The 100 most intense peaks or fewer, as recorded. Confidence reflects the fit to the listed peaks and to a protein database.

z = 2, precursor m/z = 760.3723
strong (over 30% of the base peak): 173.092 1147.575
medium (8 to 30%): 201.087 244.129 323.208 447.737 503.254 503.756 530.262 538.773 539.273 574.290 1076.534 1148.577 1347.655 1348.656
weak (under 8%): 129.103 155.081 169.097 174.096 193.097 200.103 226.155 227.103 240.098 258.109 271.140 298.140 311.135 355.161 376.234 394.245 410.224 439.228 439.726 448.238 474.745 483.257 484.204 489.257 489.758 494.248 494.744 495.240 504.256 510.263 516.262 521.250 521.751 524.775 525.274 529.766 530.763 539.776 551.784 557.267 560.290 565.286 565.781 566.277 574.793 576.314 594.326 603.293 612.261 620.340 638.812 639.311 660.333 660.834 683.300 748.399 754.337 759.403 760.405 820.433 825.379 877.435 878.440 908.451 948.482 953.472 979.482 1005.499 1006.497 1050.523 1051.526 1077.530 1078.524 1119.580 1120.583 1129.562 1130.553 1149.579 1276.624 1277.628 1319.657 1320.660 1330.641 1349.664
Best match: AEPPKAPEQEQAAPG (0.75); alternatively AEPPKAPEQQEAAPG (0.20)
Neutral mass: 1518.730 Da
Annotated peaks, taking the likeliest candidate:
  173.092 y2
  244.129 y3
  1319.657 y13
  660.333 y13(2+)
  201.087 b2
  298.140 b3
  594.326 b6
  948.482 b9
  474.745 b9(2+)
  603.293 b11(2+)
  1276.624 b12
  638.812 b12(2+)
  1347.655 b13
  155.081 y2-18
  683.300 y7-17
  576.314 b6-18
  530.262 b10-18(2+)
  1330.641 b13-17
  169.097 internal-AP
  200.103 internal-QA
  226.155 internal-PK
  227.103 internal-EP
  240.098 internal-EQ-18
  258.109 internal-EQ
  271.140 internal-QAA
  323.208 internal-PPK
  355.161 internal-PEQ
  394.245 internal-PPKA
  484.204 internal-PEQE
  612.261 internal-PEQEQ
  620.340 internal-PPKAPE
  174.096 y2 13C
  530.763 b10-18(2+) 13C
  639.311 b12(2+) 13C
  660.834 y13(2+) 13C
  1277.628 b12 13C
  1320.660 y13 13C
  1348.656 b13 13C
  1349.664 b13 13C2

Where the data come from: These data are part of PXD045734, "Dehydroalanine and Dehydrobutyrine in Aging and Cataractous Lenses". The biological source of the sample is Homo sapiens. Sample details: material: lens fiber cells; extract: urea-insoluble fraction. The digesting enzyme was trypsin. Instrument = Q Exactive; fragmentation = HCD.